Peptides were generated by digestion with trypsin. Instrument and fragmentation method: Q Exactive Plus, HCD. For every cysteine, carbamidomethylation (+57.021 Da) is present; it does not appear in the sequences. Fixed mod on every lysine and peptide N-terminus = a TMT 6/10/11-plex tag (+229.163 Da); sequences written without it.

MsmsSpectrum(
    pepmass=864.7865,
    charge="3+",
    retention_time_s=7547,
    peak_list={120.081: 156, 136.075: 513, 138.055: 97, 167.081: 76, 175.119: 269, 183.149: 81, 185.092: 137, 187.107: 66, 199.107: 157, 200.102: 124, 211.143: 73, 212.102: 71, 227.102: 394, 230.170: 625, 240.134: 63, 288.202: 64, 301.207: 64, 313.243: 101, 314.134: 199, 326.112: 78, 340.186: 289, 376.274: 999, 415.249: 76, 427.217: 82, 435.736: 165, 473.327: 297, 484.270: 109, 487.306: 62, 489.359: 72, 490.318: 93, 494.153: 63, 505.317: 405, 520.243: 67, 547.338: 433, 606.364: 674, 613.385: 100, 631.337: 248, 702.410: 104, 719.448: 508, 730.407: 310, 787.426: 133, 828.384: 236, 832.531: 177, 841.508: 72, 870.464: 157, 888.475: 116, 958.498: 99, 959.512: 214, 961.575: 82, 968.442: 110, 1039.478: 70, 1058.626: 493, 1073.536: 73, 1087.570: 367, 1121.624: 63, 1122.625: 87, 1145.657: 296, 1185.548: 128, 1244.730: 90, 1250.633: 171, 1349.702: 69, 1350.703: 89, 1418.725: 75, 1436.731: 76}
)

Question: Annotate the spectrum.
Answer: 376.274 y1, 505.317 y2, 606.364 y3, 719.448 y4, 832.531 y5, 961.575 y6, 1058.626 y7, 1145.657 y8, 1244.730 y9, 301.207 b1, 415.249 b2, 828.384 b5, 1185.548 b9, 487.306 y2-H2O, 484.270 b3-H3PO4, 631.337 b4-H3PO4, 730.407 b5-H3PO4, 787.426 b6-H3PO4, 888.475 b7-H3PO4, 968.442 b7-H2O, 959.512 b8-H3PO4, 1039.478 b8-H2O, 1087.570 b9-H3PO4, 1250.633 b10-H3PO4, 1349.702 b11-H3PO4, 1436.731 b12-H3PO4, 167.081 internal-SP-H2O, 185.092 internal-SP, 187.107 internal-VS, 199.107 internal-PE-CO, 200.102 internal-AQ, 227.102 internal-PE, 314.134 internal-SPE, 340.186 internal-PEL, 427.217 internal-SPEL, 120.081 imm. F, 136.075 imm. Y, 230.170 whole tag, 1350.703 b11-H3PO4 13C

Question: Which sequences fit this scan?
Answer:
#1 ANS[+79.9663]FVGTAQYVSPELLTEK, 99%

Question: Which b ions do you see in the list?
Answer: b1, b2, b5 and b9.

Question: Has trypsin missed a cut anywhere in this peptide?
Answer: It has none.